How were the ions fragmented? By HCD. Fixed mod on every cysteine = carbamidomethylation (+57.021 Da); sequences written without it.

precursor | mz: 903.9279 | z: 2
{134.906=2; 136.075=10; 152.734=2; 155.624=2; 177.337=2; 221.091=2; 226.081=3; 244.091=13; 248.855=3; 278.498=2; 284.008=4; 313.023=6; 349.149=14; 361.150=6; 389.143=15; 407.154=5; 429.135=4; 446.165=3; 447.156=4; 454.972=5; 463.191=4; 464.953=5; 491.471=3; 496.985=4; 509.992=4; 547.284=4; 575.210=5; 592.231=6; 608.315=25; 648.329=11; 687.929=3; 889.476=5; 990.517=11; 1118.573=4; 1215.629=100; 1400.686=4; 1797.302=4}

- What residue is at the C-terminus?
  R (arginine).

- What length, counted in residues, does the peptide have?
  17 amino acid residues.

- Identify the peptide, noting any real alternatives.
  ENYGQPGATQITASVDR
Confidence: high

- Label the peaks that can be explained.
  y5	547.28
y6	648.33
y8	889.48
y9	990.52
y11	1118.57
y12	1215.63
y12(2+)	608.32
b2	244.09
b3	407.15
b5	592.23
b2-H2O	226.08
b3-H2O	389.14
b4-H2O	446.17
b5-NH3	575.21
int. YG	221.09
int. YGQ	349.15
int. NYGQ	463.19
imm(Y)	136.08

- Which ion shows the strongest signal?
  m/z 1215.629 is labelled y12, which refers to the last 12 residues (PGATQITASVDR), charge 1+.